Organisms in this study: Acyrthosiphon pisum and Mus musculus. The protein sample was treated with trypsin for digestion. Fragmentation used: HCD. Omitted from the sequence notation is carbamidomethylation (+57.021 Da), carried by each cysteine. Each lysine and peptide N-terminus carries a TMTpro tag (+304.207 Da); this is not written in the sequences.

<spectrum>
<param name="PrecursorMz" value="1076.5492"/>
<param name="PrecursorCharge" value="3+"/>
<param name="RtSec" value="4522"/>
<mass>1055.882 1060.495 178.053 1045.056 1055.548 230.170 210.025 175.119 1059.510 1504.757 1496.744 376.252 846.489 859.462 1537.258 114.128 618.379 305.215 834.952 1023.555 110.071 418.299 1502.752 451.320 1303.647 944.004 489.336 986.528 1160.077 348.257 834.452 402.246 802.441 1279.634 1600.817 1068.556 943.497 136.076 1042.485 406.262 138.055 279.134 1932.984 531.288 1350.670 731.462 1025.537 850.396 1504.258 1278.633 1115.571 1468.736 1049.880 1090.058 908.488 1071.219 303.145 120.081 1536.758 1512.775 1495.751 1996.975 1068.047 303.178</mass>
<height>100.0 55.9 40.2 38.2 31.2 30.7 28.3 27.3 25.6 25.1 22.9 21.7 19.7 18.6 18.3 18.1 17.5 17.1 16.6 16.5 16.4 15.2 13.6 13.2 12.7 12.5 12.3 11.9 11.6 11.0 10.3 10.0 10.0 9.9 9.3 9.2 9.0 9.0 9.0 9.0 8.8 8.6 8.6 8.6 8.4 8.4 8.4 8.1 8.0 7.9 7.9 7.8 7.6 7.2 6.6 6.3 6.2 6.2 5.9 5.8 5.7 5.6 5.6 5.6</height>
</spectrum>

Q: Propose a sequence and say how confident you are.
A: {"AIEIDNKCDFAYETM(ox)GTIEVQR": "99%"}

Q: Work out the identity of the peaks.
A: 175.119 is y1+ | 303.178 is y2+ | 402.246 is y3+ | 531.288 is y4+ | 802.441 is y7+ | 376.252 is b1+ | 489.336 is b2+ | 618.379 is b3+ | 731.462 is b4+ | 846.489 is b5+ | 834.452 is b9++ | 943.497 is b11++ | 986.528 is y9-CH4SO+ | 1115.571 is y10-CH4SO+ | 1278.633 is y11-CH4SO+ | 1496.744 is y13-CH4SO+ | 348.257 is a1+ | 120.081 is immonium F | 136.076 is immonium Y | 305.215 is tag ion | 834.952 is b9++ M+1 | 944.004 is b11++ M+1 | 1279.634 is y11-CH4SO+ M+1

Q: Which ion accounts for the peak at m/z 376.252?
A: Assignment for m/z 376.252: b1+, i.e. the first residue (A), charge 1+.

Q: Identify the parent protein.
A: Mitochondrial import receptor subunit TOM70 (Tomm70, Q9CZW5, Mus musculus), residues 540 to 561; it is shared, with other genes numbering 1.